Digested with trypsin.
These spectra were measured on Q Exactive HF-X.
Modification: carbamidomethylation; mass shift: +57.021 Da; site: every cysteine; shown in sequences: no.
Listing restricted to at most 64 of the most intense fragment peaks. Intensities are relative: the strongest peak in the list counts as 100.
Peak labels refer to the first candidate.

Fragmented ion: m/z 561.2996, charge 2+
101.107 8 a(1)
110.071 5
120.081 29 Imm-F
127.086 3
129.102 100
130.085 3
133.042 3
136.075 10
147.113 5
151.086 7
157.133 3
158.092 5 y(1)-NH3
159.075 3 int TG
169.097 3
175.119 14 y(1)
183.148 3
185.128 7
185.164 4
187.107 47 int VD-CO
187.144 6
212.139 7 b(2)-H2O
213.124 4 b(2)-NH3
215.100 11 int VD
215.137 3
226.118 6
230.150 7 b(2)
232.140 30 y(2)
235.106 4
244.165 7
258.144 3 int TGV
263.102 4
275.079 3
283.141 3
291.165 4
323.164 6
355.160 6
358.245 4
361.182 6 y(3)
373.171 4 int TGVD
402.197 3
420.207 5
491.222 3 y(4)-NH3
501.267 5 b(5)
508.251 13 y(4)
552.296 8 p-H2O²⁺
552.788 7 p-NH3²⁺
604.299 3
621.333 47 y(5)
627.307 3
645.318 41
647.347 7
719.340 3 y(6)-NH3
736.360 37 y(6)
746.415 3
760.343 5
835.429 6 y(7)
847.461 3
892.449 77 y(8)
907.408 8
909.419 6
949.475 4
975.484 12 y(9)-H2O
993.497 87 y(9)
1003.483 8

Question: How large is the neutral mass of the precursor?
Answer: Subtract 1.00728 from the m/z and multiply the result by 2: 1120.585 Da.

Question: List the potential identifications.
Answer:
* KTGVDLFEGR, probability 99%

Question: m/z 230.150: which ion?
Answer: Ion b(2) is the peak at m/z 230.150: the first 2 residues (KT), charge 1+.

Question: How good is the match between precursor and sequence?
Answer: m/z (calc) = 561.3011; error = -2.7 ppm.

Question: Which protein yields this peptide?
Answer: Glutathione S-transferase (DPMN_004069, A0A9D4RVK1, Dreissena polymorpha), residues 173 to 182.